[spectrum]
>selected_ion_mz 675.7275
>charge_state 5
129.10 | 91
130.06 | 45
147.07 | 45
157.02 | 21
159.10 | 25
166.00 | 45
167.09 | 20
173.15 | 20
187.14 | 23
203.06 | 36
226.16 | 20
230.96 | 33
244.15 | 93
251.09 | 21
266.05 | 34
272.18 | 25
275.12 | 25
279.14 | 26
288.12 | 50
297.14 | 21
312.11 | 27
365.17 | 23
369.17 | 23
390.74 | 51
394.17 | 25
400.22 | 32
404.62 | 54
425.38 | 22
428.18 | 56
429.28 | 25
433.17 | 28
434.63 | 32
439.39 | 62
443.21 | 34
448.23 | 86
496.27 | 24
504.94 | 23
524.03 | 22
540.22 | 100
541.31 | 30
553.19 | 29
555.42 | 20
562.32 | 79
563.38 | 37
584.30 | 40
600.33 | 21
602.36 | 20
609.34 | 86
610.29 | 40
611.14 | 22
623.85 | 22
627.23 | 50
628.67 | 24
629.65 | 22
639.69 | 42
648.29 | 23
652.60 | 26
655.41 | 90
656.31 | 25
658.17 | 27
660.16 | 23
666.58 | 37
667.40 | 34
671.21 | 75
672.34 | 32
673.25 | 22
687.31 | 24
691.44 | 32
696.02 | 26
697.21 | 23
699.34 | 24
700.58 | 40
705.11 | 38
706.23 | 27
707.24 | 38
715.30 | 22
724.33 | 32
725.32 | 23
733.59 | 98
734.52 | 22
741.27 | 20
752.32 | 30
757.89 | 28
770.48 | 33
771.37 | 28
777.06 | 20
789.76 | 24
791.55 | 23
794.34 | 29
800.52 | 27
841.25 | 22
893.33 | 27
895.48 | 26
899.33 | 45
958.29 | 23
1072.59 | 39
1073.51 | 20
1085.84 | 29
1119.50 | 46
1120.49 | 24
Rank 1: RPSTNDHSLDEGVGLVHSNTATEHIPS(ph)PAKK
Match probability: 80%
Not ruled out: RPSTNDHSLDEGVGLVHS(ph)NTATEHIPSPAKK, 10%
Interpreted peaks (first sequence): 147.07 -> y(1), 275.12 -> y(2), 443.21 -> y(4), 707.24 -> y(6), 671.21 -> b(6), 404.62 -> b(7)^2, 895.48 -> b(8), 448.23 -> b(8)^2, 504.94 -> b(9)^2, 562.32 -> b(10)^2, 733.59 -> b(14)^2, 609.34 -> y(6)-98, 800.52 -> y(15)-98^2, 226.16 -> a(2), 129.10 -> a(1) or y(1)-18, 789.76 -> b(15)^2 or y(22)^3

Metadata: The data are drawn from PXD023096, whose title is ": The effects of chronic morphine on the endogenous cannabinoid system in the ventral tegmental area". Species sampled: Rattus norvegicus. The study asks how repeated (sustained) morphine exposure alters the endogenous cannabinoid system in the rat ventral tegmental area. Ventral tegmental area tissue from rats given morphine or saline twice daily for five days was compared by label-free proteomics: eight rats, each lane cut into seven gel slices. Experimental condition: strain: Sprague Dawley; material: ventral tegmental area tissue; extract: RIPA lysate, SDS-PAGE in-gel trypsin digest. What were the spectra measured on? Orbitrap Fusion Lumos. Expect fragment mass errors of up to 0.5 m/z.